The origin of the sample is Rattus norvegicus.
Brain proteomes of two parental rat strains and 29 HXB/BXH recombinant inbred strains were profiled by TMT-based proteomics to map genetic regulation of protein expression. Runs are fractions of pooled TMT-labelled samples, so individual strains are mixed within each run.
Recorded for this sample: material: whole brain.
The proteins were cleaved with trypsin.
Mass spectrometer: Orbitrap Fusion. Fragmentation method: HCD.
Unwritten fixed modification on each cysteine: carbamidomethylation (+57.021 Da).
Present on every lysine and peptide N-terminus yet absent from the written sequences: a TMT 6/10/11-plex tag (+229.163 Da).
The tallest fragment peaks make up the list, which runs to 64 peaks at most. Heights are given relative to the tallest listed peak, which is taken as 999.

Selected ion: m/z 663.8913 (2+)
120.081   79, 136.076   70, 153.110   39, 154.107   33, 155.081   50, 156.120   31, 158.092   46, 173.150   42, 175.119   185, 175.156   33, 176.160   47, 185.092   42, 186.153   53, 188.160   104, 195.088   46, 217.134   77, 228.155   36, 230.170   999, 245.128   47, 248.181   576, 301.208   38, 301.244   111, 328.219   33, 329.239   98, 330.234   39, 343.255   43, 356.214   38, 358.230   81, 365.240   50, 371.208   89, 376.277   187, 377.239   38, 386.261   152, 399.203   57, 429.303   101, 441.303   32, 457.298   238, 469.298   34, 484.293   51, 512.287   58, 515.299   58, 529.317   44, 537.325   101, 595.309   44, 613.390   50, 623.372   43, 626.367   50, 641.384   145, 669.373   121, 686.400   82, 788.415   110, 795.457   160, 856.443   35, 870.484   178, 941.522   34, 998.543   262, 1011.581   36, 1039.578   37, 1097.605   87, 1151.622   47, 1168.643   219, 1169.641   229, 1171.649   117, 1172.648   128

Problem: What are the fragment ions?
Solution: y1 (175.119), y6 (686.400), y8 (870.484), y9 (941.522), y10 (998.543), b1 (329.239), b2 (386.261), b3 (457.298), b5 (641.384), b7 (795.457), b9 (1039.578), y1-NH3 (158.092), y4-NH3 (515.299), y6-NH3 (669.373), b5-H2O (623.372), a1 (301.244), a3 (429.303), a5 (613.390), a9 (1011.581), int(PGPF) (399.203), int(PGPFL) (512.287), imm F (120.081), tag ion (230.170)

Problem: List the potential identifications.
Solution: VGAPSPGPFLR
Confidence: 99%
Alternatives: nothing close